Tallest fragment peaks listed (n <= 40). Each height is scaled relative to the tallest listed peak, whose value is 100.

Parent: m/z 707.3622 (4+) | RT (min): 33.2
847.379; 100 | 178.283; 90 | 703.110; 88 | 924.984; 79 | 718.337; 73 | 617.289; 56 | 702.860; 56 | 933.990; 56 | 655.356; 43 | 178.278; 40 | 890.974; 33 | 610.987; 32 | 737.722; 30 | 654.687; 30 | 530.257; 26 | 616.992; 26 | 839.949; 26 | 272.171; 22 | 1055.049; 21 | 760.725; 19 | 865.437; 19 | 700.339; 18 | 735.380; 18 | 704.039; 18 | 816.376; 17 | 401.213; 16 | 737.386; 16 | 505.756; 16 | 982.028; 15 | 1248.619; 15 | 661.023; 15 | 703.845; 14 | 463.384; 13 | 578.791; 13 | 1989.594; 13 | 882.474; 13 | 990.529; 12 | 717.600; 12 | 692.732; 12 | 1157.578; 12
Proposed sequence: AAFSHSVQTVQKPSPITSIETSEEPR [fairly high]
Mods: none; Chemical formula: C122H196N34O43; Calculated mass: 2825.4196 Da; Error: +0.1 ppm; Share of listed intensity explained: 58%; Protein's organism: Bacillus subtilis
Labelled peaks: 272.171: y2 | 401.213: y3 | 505.756: b10-H2O^2+ | 530.257: y4 | 578.791: b11^2+ | 617.289: y5 | 700.339: b7 | 702.860: precursor-H2O^4+ | 703.110: precursor-NH3^4+ | 718.337: y6 | 737.386: b21^3+ | 737.722: b21^3+ isotope | 839.949: b16^2+ | 847.379: y7 | 924.984: b18-H2O^2+ | 933.990: b18^2+ | 990.529: b19^2+ | 1055.049: b20^2+

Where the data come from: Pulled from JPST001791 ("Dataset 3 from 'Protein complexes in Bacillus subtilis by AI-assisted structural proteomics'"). The origin of the sample is Bacillus subtilis subsp. subtilis str. 168. Experimental condition: strain: 168; material: cells, soluble proteome; treatment: in-cell crosslinking with DSSO; extract: crosslinked peptides enriched by cation exchange and size exclusion chromatography. Protease: trypsin. Mass spectrometer: Orbitrap Fusion Lumos.